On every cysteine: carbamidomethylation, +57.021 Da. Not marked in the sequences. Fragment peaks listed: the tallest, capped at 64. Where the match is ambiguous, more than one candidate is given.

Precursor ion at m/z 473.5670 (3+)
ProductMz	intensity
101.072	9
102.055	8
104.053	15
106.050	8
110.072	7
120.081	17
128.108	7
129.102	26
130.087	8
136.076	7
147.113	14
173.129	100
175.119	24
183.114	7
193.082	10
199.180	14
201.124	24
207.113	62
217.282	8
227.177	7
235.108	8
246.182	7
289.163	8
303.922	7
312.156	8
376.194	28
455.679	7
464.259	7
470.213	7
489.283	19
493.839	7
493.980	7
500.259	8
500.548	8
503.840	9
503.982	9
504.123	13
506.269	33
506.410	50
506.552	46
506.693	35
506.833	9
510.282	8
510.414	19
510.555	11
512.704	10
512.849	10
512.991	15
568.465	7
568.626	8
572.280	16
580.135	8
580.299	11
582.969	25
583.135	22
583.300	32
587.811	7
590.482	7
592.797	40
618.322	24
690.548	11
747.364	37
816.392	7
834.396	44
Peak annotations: y1 +K (147.11) | y2 +V (246.18) | y8 2+ (500.26) | y10 2+ +AN (592.80) | b2 +SF (235.11) | y1-H2O (129.10) | y1-NH3 (130.09) | a2 (207.11) | imm M (104.05) | imm H (110.07) | imm F (120.08)
Proposed peptide: SFANDDRHVMVK, probability 90%
Bonds covered: 4 of 11
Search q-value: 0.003
Observed mass: 1417.679 Da
Stretches of unproven order: S1-F2, A3-N4, D5-M10
Likely co-fragmented peptide: LSEELSGGR (2+), giving y1 (175.12) | b2 (201.12) | y3 (289.16) | y4 (376.19) | y5 (489.28) | y6 (618.32) | y7 (747.36) | y8 (834.40)

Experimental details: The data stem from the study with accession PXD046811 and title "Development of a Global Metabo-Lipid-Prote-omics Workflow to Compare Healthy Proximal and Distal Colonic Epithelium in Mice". The biological source of the sample is Mus musculus. Experimental condition: genotype: wild type; health: healthy. The digesting enzyme was trypsin. Note that the data were acquired on Q Exactive HF-X with HCD fragmentation.